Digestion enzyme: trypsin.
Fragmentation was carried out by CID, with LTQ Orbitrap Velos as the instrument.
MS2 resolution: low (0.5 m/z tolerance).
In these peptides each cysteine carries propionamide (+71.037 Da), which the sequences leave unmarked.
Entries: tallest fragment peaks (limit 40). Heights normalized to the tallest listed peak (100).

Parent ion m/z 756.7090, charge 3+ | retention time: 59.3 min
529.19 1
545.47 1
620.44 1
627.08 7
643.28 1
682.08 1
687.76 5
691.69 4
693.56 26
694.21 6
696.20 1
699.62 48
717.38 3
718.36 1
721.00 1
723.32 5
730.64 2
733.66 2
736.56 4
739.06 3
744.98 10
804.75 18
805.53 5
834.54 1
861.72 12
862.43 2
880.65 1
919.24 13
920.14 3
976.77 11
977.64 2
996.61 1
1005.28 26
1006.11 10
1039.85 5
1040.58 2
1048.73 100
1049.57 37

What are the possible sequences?
TASGDDNPEEYRVTLFVNIK
Estimated confidence: 99%

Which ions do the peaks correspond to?
627.08 = y10++ | 691.69 = y11++ | 804.75 = y13++ | 861.72 = y14++ | 919.24 = y15++ | 976.77 = y16++ | 1048.73 = y18++ | 699.62 = y18+++ | 723.32 = y19+++ | 693.56 = y18-H2O+++ | 1005.28 = y17++ or b18++

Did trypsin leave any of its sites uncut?
1 missed, following R12.

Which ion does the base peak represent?
The signal at m/z 1048.73 is annotated y18++: the last 18 residues (SGDDNPEEYRVTLFVNIK), charge 2+.

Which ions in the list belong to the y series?
y10, y11, y13, y14, y15, y16, y18 and y19.